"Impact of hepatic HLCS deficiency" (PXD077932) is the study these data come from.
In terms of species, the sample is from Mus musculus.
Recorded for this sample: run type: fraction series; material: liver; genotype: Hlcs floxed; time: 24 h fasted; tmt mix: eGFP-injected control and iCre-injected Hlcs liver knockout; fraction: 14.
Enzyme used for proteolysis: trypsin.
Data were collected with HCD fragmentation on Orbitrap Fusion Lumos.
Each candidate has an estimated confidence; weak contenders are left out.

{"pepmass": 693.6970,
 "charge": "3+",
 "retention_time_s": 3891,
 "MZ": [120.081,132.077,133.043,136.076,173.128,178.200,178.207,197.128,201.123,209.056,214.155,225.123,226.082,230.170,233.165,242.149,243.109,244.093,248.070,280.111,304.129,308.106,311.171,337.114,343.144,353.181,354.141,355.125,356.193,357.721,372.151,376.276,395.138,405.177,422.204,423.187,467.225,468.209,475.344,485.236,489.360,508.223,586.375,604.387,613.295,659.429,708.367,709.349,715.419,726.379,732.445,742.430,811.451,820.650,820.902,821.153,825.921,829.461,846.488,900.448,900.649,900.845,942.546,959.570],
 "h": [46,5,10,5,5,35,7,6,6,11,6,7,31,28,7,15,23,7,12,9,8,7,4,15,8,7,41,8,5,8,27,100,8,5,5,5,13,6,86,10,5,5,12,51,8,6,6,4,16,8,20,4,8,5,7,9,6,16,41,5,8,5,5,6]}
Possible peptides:
#1 ENQLQLSC[Carbamidomethyl]FINQEVK[TMT6plex] - high, 99%
Modified residues: carbamidomethylation on C8 and a TMT 6/10/11-plex tag on K15
Molecular formula: C87[13C]4H148N23[15N]O29S
Share of listed intensity explained: 77%
Cleavages seen: 11 of 14
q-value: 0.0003
Observed mass: 2078.069 Da
Fragment matches:
120.081  immonium F
133.043  immonium C(cam)
173.128  int LS-CO
201.123  int LS
214.155  int QL-CO
226.082  b2-H2O
230.170  intact tag
242.149  int QL
243.109  int NQ
244.093  b2
248.070  int SC[Carbamidomethyl]
280.111  int C[Carbamidomethyl]F-CO
308.106  int C[Carbamidomethyl]F
354.141  b3-H2O
355.125  b3-NH3
356.193  int NQL
357.721  y4-H2O^2+
372.151  b3
376.276  y1
395.138  int SC[Carbamidomethyl]F
467.225  b4-H2O
468.209  b4-NH3
475.344  y2
485.236  b4
508.223  int LSC[Carbamidomethyl]F
586.375  y3-H2O
604.387  y3
613.295  b5
708.367  b6-H2O
709.349  b6-NH3
715.419  y4-NH3
726.379  b6
732.445  y4
829.461  y5-NH3
846.488  y5
942.546  y6-NH3
959.570  y6